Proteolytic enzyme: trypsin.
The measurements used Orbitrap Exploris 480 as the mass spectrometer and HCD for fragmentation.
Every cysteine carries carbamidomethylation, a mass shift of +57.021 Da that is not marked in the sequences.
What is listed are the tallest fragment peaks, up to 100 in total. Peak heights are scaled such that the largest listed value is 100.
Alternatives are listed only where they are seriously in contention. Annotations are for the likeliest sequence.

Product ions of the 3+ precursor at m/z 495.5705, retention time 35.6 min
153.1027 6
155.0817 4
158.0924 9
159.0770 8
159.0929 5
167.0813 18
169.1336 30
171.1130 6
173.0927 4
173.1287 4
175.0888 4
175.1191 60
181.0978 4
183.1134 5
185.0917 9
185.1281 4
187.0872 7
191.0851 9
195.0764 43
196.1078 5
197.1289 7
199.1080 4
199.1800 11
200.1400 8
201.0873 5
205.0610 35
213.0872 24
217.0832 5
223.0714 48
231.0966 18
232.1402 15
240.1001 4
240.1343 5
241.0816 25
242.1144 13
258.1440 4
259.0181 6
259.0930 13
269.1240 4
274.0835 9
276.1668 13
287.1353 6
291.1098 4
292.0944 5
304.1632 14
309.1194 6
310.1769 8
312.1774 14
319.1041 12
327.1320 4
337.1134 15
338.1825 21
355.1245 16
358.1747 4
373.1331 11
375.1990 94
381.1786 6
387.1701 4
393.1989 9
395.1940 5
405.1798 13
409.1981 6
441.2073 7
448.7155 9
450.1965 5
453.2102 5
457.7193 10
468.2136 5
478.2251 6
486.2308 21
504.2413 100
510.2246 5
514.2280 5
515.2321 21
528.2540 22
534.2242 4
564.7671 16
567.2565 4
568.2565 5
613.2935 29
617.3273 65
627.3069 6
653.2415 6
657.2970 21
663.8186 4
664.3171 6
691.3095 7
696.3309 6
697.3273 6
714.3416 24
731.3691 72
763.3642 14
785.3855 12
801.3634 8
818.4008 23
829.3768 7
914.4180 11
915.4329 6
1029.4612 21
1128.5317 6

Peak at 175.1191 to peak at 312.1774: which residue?
The two peaks differ by 137.0583; this matches histidine (H), residue mass 137.0589.

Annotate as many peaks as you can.
175.12: y1+, 312.18: y2+, 528.25: y4+, 657.30: y5+, 785.39: y6+, 393.20: y6++, 457.72: y7++, 1029.46: y8+, 515.23: y8++, 1128.53: y9+, 564.77: y9++, 613.29: y10++, 409.20: y10+++, 663.82: y11++, 714.34: y12++, 159.08: b2+, 158.09: y1-NH3+, 448.72: y7-H2O++, 242.11: b3-H2O+, 514.23: b10-NH3++, 664.32: y11++ 13C

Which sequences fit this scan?
GTTPVDEKESEHR
Reliability: very strong